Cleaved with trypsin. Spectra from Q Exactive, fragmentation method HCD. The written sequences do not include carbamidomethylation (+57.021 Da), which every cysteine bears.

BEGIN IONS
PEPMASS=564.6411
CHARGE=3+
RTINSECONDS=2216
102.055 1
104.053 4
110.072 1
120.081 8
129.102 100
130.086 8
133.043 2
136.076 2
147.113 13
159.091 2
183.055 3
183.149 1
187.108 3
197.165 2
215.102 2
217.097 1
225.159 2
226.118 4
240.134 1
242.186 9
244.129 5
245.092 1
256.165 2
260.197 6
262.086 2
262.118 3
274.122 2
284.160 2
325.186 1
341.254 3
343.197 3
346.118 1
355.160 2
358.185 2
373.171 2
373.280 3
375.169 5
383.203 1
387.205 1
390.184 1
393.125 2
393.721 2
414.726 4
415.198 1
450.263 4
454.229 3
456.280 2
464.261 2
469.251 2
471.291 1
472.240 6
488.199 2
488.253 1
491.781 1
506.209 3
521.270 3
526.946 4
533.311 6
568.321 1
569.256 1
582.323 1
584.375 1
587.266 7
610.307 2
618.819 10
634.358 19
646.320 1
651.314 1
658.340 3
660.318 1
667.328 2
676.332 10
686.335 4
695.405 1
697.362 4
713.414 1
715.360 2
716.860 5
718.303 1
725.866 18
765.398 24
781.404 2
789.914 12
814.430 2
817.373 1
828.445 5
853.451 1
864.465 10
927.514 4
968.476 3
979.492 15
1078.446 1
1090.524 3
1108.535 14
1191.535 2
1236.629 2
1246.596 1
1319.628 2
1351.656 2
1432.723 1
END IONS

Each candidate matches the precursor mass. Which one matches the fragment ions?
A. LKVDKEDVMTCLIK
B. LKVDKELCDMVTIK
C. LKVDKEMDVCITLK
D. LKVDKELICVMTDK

A.

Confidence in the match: 0.99
Ion assignments: {"E immonium": 102.06, "M immonium": 104.05, "y1-H2O": 129.10, "y1-NH3": 130.09, "C(cam) immonium": 133.04, "y1": 147.11, "int. VD-CO": 187.11, "int. VD": 215.10, "b2-NH3": 225.16, "b2": 242.19, "int. DK": 244.13, "y2": 260.20, "int. TC": 262.09, "int. CL": 274.12, "b3": 341.25, "int. KVD": 343.20, "int. DKE-H2O": 355.16, "int. DKE": 373.17, "y3": 373.28, "int. TCL": 375.17, "y6^2": 383.20, "int. CLI": 387.21, "int. MTC": 393.13, "b7^2": 414.73, "b4": 456.28, "b8^2": 464.26, "int. KVDK": 471.29, "int. VDKE": 472.24, "int. DKED": 488.20, "int. TCLI": 488.25, "int. MTCL": 506.21, "b9-NH3^2": 521.27, "y13^3": 526.95, "y4": 533.31, "b5": 584.38, "y10-NH3^2": 610.31, "y10^2": 618.82, "y5": 634.36, "b11-H2O^2": 651.31, "b11^2": 660.32, "y11-H2O^2": 667.33, "y11^2": 676.33, "b6-H2O": 695.41, "b6": 713.41, "b12^2": 716.86, "y12^2": 725.87, "y6": 765.40, "y13-NH3^2": 781.40, "y13^2": 789.91, "b7": 828.45, "y7": 864.47, "b8": 927.51, "y8": 979.49, "y9-H2O": 1090.52, "y9": 1108.54, "y10": 1236.63, "b11": 1319.63, "y11": 1351.66, "b12": 1432.72}